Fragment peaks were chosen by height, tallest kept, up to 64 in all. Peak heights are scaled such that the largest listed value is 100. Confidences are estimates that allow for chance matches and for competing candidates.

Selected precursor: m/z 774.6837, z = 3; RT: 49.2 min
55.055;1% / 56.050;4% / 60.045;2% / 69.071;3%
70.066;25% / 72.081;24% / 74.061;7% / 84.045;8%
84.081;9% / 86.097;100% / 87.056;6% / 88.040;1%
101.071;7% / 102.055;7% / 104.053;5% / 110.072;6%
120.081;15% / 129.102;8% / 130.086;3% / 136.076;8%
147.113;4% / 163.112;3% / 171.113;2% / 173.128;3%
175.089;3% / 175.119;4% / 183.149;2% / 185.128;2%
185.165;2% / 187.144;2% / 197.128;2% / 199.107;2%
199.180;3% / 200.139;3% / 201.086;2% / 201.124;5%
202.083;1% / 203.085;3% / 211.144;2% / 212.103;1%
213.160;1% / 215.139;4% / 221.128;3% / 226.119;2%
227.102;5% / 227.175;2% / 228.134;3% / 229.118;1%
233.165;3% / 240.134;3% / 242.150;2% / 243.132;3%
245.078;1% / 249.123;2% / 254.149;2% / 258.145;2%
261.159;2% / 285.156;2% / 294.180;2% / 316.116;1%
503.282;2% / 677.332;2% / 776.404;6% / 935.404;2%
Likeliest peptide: MAEDEAETIGNLIEEC[Propionamide]GGLEK (confidence 90%)
Elemental formula: C95H156N24O39S2
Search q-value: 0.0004
From protein: Importin subunit alpha-3 (KPNA4, O00629)
Location: 441-461
Neutral mass: 2321.029 Da
Residues the ladder does not order: M1-A2, E3-I13, G17-E20
Fragment matches:
| m/z | ion |
|---|---|
| 74.061 | y1^2+ |
| 84.045 | E-H2O immonium |
| 84.081 | K-NH3 immonium |
| 86.097 | L/I immonium |
| 87.056 | N immonium |
| 88.040 | D immonium |
| 102.055 | E immonium |
| 104.053 | M immonium |
| 129.102 | y1-H2O |
| 130.086 | y1-NH3 |
| 147.113 | y1 |
| 175.089 | a2 |
| 203.085 | b2 |
| 228.134 | internal GGL |
| 258.145 | y2-H2O |
| 285.156 | internal IGN |
| 316.116 | internal AED |
| 503.282 | y5 |
| 677.332 | y6 |
| 935.404 | y8 |

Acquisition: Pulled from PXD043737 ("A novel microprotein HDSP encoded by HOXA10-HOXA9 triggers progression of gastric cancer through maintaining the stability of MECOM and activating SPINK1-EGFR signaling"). Organism(s): Homo sapiens. Digestion was done with trypsin. Acquisition details: instrument Q Exactive HF, fragmentation HCD.